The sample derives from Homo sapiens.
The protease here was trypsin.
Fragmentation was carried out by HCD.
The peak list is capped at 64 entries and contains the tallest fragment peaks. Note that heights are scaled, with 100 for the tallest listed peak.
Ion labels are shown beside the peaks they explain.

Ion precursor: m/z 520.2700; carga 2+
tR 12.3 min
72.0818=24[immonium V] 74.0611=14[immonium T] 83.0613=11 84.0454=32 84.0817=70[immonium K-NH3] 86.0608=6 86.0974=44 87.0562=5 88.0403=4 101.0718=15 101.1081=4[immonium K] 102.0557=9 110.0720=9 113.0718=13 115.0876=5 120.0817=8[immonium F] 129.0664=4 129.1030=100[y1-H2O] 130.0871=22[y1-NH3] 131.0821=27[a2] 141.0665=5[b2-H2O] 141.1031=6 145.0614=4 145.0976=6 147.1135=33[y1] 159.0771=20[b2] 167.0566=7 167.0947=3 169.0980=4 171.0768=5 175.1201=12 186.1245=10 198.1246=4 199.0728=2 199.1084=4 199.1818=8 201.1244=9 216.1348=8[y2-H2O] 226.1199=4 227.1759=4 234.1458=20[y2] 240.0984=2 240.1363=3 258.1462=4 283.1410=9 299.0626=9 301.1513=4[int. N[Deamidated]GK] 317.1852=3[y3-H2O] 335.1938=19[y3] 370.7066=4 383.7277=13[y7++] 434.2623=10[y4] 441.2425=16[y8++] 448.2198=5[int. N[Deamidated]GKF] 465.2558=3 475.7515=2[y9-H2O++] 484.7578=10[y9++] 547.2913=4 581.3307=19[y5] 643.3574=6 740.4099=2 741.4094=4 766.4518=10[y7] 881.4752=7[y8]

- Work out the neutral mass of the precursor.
  Result 1038.525 Da; calc: (m/z − 1.00728) × 2.

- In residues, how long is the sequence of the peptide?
  Residue count: 10.

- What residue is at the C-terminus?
  That is lysine (K).

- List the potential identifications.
  ASN[Deamidated]GKFVTSK [good]